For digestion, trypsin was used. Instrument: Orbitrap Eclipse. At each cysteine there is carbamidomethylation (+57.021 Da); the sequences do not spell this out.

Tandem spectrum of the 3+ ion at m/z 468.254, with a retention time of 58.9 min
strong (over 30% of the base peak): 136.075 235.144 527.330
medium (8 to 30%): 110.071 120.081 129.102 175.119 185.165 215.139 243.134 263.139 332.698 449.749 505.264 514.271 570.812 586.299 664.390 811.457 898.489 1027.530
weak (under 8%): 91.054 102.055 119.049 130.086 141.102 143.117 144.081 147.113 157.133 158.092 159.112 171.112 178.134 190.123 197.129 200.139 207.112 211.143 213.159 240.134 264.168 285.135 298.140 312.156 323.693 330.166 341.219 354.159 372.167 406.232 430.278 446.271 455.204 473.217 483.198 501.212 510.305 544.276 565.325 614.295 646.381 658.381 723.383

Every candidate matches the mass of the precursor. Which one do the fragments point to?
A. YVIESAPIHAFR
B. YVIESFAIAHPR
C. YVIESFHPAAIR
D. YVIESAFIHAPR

The peptide is YVIESFHPAAIR (C).

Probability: 99%
Assignments:
527.330	y5
136.075	immonium Y
235.144	a2
898.489	y8
110.071	immonium H
664.390	y6
120.081	immonium F
1027.530	y9
332.698	y6²⁺
175.119	y1
514.271	y9²⁺
570.812	y10²⁺
243.134	internal-IE
505.264	b4
263.139	b2
215.139	internal-IE-CO
449.749	y8²⁺
811.457	y7
185.165	internal-VI-CO
330.166	internal-IES
372.167	internal-SFH
312.156	internal-IES-H2O
264.168	y5²⁺
285.135	internal-FH
430.278	y4
240.134	internal-PAA
501.212	internal-ESFH
510.305	y5-NH3
354.159	internal-SFH-H2O
158.092	y1-NH3
213.159	internal-VI
102.055	immonium E
406.232	y7²⁺